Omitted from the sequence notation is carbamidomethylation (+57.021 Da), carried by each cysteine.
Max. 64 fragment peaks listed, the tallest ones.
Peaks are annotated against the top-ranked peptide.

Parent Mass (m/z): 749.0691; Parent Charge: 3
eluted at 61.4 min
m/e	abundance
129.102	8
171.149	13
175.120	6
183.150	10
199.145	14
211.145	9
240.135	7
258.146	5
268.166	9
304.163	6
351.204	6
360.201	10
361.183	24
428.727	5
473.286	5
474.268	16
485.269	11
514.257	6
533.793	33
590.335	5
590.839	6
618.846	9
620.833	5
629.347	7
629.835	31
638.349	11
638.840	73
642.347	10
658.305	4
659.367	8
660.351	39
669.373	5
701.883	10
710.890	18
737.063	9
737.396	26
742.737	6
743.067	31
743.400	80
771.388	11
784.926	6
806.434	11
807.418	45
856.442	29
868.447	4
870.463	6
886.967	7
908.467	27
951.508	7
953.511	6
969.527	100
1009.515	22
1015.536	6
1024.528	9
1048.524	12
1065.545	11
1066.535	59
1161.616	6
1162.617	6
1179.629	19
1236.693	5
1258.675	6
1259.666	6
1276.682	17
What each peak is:
mz,ion
175.120,y1 +R
304.163,y2 +Q[Deamidated]
361.183,y3 +G
474.268,y4 +L
660.351,y5 +W
807.418,y6 +F
908.467,y7 +T
1009.515,y8 +T
1066.535,y9 +G
1179.629,y10 +L
1276.682,y11 +P
638.840,y11++
199.145,b2 +VV
856.442,b8
428.727,b8++
969.527,b9 +L
485.269,b9++
533.793,b10++ +P
590.335,b11++ +L
1236.693,b12 +G
618.846,b12++
669.373,b13++ +T
1048.524,y9-H2O
1161.616,y10-H2O
1258.675,y11-H2O
629.835,y11-H2O++
268.166,b5-H2O++
951.508,b9-H2O
710.890,b14-H2O++
784.926,b15-NH3++
171.149,a2
743.067,parent-H2O+++
743.400,parent-NH3+++
183.150,int(LP-CO)
211.145,int(LP)
240.135,int(EK-H2O)
258.146,int(EK)
590.839,b11++ M+1
1162.617,y10-H2O M+1
Candidate sequences:
- VVEKPSTDLPLGTTFWLGQ[Deamidated]R	0.99
Modified residues: deamidation on Q19; Formula: C103H161N25O31; Precursor mass error: +2.9 ppm; From protein: Protein kinase C-binding protein NELL2 (NELL2, Q99435); Position in protein: 175-194; Measured neutral mass: 2244.185 Da; Order not fixed by the main ion series: E3-D8

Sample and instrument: organism=Homo sapiens. Proteins were proteolysed with trypsin. Note that fragmentation was by HCD.